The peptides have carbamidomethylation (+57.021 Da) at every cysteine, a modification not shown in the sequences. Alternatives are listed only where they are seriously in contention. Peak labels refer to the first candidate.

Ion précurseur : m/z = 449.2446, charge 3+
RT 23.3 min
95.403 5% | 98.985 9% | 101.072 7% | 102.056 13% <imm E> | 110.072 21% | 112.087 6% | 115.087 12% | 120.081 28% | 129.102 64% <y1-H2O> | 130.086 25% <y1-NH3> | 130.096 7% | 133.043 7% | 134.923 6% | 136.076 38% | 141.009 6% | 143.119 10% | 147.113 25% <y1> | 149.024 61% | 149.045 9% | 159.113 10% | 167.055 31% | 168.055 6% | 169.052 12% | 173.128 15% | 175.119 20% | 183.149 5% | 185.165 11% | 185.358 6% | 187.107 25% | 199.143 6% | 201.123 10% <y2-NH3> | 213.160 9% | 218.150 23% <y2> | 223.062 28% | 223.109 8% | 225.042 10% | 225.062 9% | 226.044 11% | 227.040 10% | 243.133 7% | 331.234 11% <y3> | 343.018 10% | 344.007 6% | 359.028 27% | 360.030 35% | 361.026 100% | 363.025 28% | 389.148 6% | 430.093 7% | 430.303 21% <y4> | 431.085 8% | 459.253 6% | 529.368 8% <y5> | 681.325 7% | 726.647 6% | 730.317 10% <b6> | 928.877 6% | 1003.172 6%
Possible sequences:
1. KLEDEDSVVIAK - 90%
Molecular formula: C58H100N14O22; Cleavages seen: 6 of 11; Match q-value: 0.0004; Protein: Protein disulfide-isomerase (RRG08_002169, A0AAE0ZAL9); Position in protein: 408-419; Species: Elysia crispata; Residues whose order the peaks leave open: K1-D6

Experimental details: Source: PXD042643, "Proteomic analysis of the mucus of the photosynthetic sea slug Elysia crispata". The origin of the sample is Elysia crispata. Mucus extracted in Tris/urea/SDS buffer, reduced, alkylated, acetone-precipitated; SDS-PAGE, in-gel trypsin digestion; nanoLC (EASY-Spray C18, 120 min gradient) on Q Exactive Orbitrap MS/MS. The sample: material: mucus; time: adult. The protein sample was treated with trypsin for digestion. The instrument in this experiment was Q Exactive; ions were fragmented by HCD.